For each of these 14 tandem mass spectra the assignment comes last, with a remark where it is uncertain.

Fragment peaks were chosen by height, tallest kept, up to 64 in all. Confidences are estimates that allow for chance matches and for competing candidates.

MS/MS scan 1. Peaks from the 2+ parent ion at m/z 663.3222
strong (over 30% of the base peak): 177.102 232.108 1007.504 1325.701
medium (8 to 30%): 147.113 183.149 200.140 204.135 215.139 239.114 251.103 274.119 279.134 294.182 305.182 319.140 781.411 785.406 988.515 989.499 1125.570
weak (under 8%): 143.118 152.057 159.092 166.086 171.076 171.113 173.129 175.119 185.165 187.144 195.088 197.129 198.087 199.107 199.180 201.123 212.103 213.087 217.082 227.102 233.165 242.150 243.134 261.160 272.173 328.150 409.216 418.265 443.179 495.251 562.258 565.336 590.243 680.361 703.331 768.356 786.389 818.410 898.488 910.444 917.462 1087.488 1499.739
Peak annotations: 147.113: y_1, 177.102: a_1, 204.135: y_2, 305.182: y_3, 319.140: b_2, 328.150: internal PET, 418.265: y_4, 443.179: internal PETD, 495.251: y_9-H2O 2+, 565.336: y_5, 590.243: internal PETDF, 680.361: y_6, 703.331: internal PETDFL, 781.411: y_7, 910.444: y_8, 989.499: y_9-H2O, 1007.504: y_9
Proposed peptide: [Carbamidomethyl]-FNPETDFLTGK (0.70) / other (0.30)
Observed mass: 1324.630 Da

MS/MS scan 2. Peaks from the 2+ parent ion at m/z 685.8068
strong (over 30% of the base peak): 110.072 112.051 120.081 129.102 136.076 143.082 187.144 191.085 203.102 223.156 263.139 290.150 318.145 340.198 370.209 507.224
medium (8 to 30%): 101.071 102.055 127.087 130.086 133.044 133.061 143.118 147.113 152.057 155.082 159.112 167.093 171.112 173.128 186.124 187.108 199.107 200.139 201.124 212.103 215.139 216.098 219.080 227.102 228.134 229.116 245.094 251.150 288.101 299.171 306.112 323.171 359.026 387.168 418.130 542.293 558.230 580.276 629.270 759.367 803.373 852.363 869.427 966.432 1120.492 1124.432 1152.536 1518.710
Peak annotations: 133.044: immonium C(cam), 136.076: immonium Y, 191.085: a_2, 203.102: y_2, 219.080: b_2, 288.101: b_3-H2O, 306.112: b_3, 387.168: b_4-H2O, 542.293: y_5, 803.373: y_7, 966.432: y_8, 1152.536: y_10
Proposed peptide: SMSVYC[Carbamidomethyl]TPNKPS (0.90)
Monoisotopic mass: 1369.6006 Da; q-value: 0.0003; Observed mass: 1369.599 Da; Specificity: one end was not made by the enzyme

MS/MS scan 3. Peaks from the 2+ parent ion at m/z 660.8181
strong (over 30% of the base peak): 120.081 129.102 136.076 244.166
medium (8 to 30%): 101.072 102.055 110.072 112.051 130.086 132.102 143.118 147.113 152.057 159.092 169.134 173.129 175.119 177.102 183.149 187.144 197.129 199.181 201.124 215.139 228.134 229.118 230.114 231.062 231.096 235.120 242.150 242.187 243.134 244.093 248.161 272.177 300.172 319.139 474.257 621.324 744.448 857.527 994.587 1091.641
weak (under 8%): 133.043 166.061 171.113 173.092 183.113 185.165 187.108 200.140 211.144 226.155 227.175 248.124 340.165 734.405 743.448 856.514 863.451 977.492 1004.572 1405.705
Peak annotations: 102.055: immonium E, 120.081: immonium F, 129.102: y_1-H2O, 130.086: y_1-NH3, 147.113: y_1, 231.062: b_2, 248.161: y_2, 474.257: y_4, 621.324: y_5, 734.405: y_6, 863.451: y_7, 977.492: y_8
Proposed peptide: DDLNEIFPETK (0.99)
Monoisotopic mass: 1319.6245 Da; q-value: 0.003; Observed mass: 1319.622 Da; Specificity: one end was not made by the enzyme

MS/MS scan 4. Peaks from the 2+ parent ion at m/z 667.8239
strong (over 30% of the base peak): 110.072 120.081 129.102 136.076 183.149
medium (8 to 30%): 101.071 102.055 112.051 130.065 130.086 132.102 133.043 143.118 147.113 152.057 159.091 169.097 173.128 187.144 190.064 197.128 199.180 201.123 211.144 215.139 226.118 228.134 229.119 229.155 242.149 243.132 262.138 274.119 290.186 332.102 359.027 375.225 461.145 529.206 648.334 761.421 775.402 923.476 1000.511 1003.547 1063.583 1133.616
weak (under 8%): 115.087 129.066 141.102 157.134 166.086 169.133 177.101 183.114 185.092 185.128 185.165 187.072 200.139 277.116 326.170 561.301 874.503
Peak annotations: 102.055: immonium E, 129.102: y_1-H2O, 130.086: y_1-NH3, 133.043: immonium C(cam), 147.113: y_1, 159.091: immonium W, 190.064: a_1, 262.138: y_2, 332.102: b_2, 375.225: y_3, 461.145: b_3, 561.301: y_4, 648.334: y_5, 761.421: y_6, 874.503: y_7, 1003.547: y_8
Proposed peptide: [Carbamidomethyl]-C[Carbamidomethyl]NEIISWLDK (0.75) / other (0.25)
Observed mass: 1333.633 Da

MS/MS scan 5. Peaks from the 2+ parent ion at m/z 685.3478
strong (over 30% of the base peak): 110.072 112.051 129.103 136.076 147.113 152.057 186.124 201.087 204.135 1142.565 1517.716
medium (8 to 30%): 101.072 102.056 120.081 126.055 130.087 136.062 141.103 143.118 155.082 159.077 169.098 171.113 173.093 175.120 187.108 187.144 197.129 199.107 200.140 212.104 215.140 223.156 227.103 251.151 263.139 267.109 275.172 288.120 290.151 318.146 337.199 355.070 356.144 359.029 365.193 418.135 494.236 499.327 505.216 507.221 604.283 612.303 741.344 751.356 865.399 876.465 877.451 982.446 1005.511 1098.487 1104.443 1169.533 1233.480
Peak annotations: 101.072: a_2, 110.072: immonium H, 129.103: y_1-H2O, 130.087: y_1-NH3, 147.113: y_1, 186.124: y_2-H2O, 187.108: y_2-NH3, 200.140: a_3, 204.135: y_2, 275.172: y_3, 337.199: a_4, 365.193: b_4, 494.236: b_5, 612.303: b_12 2+, 876.465: y_8, 982.446: b_9, 1005.511: y_9, 1142.565: y_10
Proposed peptide: GAVHQ[Deamidated]LC[Carbamidomethyl]QSLAGK (0.98)
Monoisotopic mass: 1368.6820 Da; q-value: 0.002; Observed mass: 1368.681 Da

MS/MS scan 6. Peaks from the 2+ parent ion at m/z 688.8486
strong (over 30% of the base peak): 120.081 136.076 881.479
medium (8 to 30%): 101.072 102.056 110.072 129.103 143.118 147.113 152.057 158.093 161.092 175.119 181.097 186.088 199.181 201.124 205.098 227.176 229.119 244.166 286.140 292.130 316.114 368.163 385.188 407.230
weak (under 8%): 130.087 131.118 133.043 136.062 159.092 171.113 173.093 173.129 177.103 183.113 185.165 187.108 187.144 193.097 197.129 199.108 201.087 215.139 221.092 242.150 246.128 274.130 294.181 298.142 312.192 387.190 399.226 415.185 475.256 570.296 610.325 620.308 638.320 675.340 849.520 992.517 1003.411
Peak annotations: 101.072: immonium Q, 120.081: immonium F, 129.103: y_1-H2O, 130.087: y_1-NH3, 136.076: immonium Y, 147.113: y_1, 177.103: a_2, 205.098: b_2, 244.166: y_2, 294.181: internal PTI-H2O, 312.192: internal PTI, 368.163: b_3, 407.230: y_3, 475.256: internal PTIY, 570.296: y_4, 638.320: internal PTIYY, 881.479: y_7, 992.517: y_8-NH3
Proposed peptide: FGYQPTIYYPK (0.99)
Monoisotopic mass: 1375.6812 Da; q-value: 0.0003; Observed mass: 1375.683 Da; Specificity: one end was not made by the enzyme

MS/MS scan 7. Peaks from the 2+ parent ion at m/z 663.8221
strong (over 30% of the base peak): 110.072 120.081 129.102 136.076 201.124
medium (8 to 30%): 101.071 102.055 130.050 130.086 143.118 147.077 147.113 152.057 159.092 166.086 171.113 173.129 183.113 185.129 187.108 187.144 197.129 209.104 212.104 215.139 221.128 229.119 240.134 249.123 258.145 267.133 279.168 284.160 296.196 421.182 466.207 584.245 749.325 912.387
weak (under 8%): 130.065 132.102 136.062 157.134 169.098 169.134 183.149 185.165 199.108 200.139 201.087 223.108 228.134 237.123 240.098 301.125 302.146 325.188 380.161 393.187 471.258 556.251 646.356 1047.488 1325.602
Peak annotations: 110.072: immonium H, 120.081: immonium F, 136.076: immonium Y, 166.086: y_1, 173.129: a_2, 183.113: b_2-H2O, 201.124: b_2, 296.196: b_3-H2O, 421.182: internal PDAH, 466.207: y_3, 584.245: internal PDAHY, 749.325: y_6, 912.387: y_7
Proposed peptide: LSLTYPDAHYF (0.99)
Monoisotopic mass: 1325.6292 Da; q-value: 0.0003; Observed mass: 1325.630 Da; Specificity: one end was not made by the enzyme

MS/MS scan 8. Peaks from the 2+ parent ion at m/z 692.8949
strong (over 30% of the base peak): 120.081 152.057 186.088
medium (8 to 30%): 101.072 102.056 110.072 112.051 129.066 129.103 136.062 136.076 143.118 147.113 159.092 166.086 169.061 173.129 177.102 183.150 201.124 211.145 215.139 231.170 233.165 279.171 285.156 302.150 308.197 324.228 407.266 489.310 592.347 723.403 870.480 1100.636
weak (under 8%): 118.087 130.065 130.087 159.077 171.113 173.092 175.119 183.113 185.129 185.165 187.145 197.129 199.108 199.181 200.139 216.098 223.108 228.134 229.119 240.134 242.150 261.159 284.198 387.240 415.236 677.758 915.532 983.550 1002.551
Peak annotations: 101.072: immonium Q, 118.087: y_1, 120.081: immonium F, 169.061: b_2-NH3, 186.088: b_2, 231.170: y_2, 285.156: b_3, 308.197: internal PPL, 407.266: internal VPPL, 592.347: b_6, 1100.636: y_10
Proposed peptide: GQVPPLVTTNFLV (0.70) / other (0.30)
Observed mass: 1383.775 Da

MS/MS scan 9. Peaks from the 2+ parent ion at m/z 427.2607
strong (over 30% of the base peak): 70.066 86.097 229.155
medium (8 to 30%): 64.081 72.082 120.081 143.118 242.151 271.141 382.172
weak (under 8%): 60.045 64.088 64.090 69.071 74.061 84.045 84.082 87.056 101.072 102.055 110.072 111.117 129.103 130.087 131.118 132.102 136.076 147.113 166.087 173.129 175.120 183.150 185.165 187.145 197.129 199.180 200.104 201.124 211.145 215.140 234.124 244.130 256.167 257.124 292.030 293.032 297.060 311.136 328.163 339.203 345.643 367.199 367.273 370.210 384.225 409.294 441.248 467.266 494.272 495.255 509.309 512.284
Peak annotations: 70.066: immonium P, 84.045: immonium Q-NH3, 86.097: immonium L/I, 101.072: immonium Q, 132.102: y_1, 200.104: internal QA, 211.145: y_2-H2O, 229.155: y_2, 242.151: b_2, 256.167: internal AAL, 257.124: internal QQ, 271.141: internal QAA, 328.163: internal QQA, 370.210: b_3, 384.225: internal QAAL, 441.248: b_4, 494.272: b_5-H2O, 495.255: b_5-NH3, 512.284: b_5
Proposed peptide: LQQAALPI (0.65) / LQQAAIPI (0.30)
Leucine and isoleucine cannot be told apart here.
Observed mass: 852.507 Da

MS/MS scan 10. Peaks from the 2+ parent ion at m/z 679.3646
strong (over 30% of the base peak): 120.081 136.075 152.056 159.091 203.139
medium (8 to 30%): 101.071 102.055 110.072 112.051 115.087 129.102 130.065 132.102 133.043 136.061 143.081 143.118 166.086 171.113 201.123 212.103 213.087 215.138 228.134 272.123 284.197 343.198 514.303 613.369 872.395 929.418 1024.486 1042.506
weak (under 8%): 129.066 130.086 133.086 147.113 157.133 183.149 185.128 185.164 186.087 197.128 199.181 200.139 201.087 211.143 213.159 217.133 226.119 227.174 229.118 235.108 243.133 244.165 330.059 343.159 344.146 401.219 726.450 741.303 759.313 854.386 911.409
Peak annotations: 102.055: immonium E, 143.118: a_2, 171.113: b_2, 185.128: y_2-H2O, 200.139: a_3, 203.139: y_2, 228.134: b_3, 284.197: internal IIG, 741.303: b_8-H2O, 759.313: b_8, 854.386: b_9-H2O, 872.395: b_9, 1024.486: b_11-H2O, 1042.506: b_11
Proposed peptide: GLGTDEDAIIGILA (0.85) / other (0.15)
Monoisotopic mass: 1356.7137 Da; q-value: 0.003; Observed mass: 1356.715 Da; Specificity: one end was not made by the enzyme

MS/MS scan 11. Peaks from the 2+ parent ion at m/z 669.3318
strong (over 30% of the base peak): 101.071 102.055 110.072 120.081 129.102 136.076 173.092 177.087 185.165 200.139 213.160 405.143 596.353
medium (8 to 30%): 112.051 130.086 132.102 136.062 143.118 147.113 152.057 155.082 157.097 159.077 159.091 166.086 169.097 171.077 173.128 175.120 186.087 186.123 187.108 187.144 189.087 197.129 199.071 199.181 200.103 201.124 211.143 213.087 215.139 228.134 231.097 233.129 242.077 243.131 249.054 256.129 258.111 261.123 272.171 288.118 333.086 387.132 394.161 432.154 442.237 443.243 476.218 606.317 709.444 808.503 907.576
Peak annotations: 101.071: immonium Q, 102.055: immonium E, 136.076: immonium Y, 159.077: y_2-H2O, 177.087: y_2, 185.165: a_2, 213.160: b_2, 288.118: y_3-H2O, 394.161: internal TEY, 443.243: b_4, 606.317: b_5
Proposed peptide: VITEYLNAQESA (0.55) / other (0.45)
Observed mass: 1336.649 Da

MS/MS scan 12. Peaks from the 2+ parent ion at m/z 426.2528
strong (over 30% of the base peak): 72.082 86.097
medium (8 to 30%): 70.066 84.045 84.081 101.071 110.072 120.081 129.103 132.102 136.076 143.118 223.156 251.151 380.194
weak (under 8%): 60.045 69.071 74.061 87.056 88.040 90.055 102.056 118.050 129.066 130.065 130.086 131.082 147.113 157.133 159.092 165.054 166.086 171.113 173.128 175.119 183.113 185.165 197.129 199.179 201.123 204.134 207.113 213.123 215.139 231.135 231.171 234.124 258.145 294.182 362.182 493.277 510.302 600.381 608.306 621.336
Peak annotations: 72.082: immonium V, 84.045: immonium E-H2O, 86.097: immonium L/I, 101.071: immonium Q, 102.056: immonium E, 110.072: immonium H, 132.102: y_1, 223.156: a_2, 231.171: y_2, 251.151: b_2, 362.182: b_3-H2O, 380.194: b_3, 493.277: b_4, 621.336: b_5
Proposed peptide: HIEIQVL (0.45) / other (0.55)
Observed mass: 850.491 Da

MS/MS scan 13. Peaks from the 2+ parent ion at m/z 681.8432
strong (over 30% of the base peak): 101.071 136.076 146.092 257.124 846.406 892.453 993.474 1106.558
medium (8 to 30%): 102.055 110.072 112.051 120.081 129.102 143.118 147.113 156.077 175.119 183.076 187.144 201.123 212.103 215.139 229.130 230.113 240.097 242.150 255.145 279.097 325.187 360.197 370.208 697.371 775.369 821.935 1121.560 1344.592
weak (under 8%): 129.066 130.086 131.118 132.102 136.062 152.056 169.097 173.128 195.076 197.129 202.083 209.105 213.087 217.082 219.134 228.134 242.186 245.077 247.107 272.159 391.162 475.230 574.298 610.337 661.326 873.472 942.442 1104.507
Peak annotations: 101.071: a_1, 120.081: immonium F, 129.066: b_1, 175.119: y_1, 202.083: internal NS, 229.130: a_2, 240.097: b_2-NH3, 242.150: internal QI, 257.124: b_2, 360.197: y_3, 370.208: b_3, 475.230: y_4, 574.298: y_5, 661.326: y_6, 775.369: y_7, 846.406: y_8, 993.474: y_9, 1106.558: y_10
Proposed peptide: [Carbamidomethyl]-AQIFANSVDNAR (0.85) / other (0.15)
Monoisotopic mass: 1361.6688 Da; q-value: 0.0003; Observed mass: 1361.672 Da

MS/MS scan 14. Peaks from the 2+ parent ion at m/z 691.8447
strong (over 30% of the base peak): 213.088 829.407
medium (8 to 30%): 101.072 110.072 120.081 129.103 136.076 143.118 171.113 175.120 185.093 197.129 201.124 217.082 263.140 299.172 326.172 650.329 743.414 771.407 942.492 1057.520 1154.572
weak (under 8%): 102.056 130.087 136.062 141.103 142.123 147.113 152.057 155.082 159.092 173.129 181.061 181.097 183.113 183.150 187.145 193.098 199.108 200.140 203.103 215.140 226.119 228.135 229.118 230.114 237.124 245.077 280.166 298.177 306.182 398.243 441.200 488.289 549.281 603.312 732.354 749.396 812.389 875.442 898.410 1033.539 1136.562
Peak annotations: 102.056: immonium E, 175.120: y_1, 185.093: internal PD-CO, 201.124: a_2, 213.088: internal PD, 217.082: internal ED-CO, 229.118: b_2, 245.077: internal ED, 298.177: a_3, 326.172: b_3, 441.200: b_4, 488.289: y_4, 603.312: y_5, 732.354: y_6, 829.407: y_7, 942.492: y_8, 1057.520: y_9, 1136.562: y_10-H2O, 1154.572: y_10
Proposed peptide: DLPDLPEDELAR (0.99)
Monoisotopic mass: 1381.6725 Da; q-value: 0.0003; Observed mass: 1381.675 Da; Specificity: one end was not made by the enzyme

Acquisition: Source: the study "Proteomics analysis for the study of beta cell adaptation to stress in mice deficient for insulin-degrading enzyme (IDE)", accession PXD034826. Sample species: Mus musculus. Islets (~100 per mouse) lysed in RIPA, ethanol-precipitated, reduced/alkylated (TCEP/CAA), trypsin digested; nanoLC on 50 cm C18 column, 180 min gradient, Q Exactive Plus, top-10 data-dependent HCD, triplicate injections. The proteins underwent trypsin digestion. Charge deconvolution was applied to those fragments whose charge was readable.